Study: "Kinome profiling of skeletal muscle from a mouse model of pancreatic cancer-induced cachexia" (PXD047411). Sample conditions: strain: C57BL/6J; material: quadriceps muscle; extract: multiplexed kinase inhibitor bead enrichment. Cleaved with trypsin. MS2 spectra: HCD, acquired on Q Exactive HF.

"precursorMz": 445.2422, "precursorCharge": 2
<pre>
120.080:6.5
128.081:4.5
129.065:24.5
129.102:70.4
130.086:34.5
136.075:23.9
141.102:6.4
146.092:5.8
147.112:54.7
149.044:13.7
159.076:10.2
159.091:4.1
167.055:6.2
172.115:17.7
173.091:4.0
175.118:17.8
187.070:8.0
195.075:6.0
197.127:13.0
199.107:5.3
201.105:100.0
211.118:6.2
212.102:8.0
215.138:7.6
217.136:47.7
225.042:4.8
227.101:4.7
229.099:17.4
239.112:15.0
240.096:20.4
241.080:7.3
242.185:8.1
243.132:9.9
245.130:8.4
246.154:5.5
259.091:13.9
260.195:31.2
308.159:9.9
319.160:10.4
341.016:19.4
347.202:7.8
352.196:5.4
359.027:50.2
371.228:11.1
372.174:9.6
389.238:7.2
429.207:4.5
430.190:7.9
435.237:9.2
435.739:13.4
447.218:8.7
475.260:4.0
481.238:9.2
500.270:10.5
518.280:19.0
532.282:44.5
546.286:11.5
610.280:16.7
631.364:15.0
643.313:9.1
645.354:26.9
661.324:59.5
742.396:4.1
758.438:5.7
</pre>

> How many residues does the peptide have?
Number of residues: 8.

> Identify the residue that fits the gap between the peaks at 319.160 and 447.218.
A gap of 128.058 fits glutamine (Q), residue mass 128.059.

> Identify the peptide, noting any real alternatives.
MIVVQGDK 99%

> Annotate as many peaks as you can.
129.102,y1-H2O
147.112,y1
217.136,a2
130.086,y1-NH3
645.354,y6
546.286,y5
319.160,y3
447.218,y4
245.130,b2
430.190,y4-NH3
758.438,y7
429.207,y4-H2O